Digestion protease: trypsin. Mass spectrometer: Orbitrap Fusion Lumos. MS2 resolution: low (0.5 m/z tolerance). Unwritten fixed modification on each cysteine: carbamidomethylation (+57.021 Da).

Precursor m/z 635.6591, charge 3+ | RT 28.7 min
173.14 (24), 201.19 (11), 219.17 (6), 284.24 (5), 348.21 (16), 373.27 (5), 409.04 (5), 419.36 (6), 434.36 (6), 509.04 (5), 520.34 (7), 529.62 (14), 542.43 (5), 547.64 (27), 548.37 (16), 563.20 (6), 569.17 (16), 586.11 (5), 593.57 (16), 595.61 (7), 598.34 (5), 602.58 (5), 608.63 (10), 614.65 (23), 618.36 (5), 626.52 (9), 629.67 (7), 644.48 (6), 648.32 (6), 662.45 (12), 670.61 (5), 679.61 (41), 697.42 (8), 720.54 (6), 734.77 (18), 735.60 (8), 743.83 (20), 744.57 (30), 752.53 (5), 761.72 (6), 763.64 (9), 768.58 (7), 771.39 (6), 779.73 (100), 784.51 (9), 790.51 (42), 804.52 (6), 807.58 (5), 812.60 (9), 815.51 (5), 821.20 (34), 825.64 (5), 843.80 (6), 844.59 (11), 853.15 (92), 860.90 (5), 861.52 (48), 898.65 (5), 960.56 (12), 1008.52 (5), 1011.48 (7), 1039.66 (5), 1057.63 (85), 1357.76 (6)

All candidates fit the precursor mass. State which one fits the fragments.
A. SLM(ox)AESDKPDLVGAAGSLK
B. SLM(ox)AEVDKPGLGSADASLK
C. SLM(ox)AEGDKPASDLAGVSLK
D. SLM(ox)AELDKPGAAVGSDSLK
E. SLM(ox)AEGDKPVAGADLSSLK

E
The matched b and y ions number 11 for A, 12 for B, 15 for C, 10 for D and 19 for E.

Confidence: 99%
Peak annotations: y16^2 779.73, y17^2 853.15, y11 1057.63, y9 861.52, y8 790.51, y14^2 679.61, a2 173.14, y15^2 743.83, b3 348.21, b5 548.37, y17^3 569.17, y12^2 593.57, y11^2 529.62, y10 960.56, y6 662.45, b2 201.19, y4 434.36, y14 1357.76, y6-H2O 644.48, b4 419.36, y11-H2O 1039.66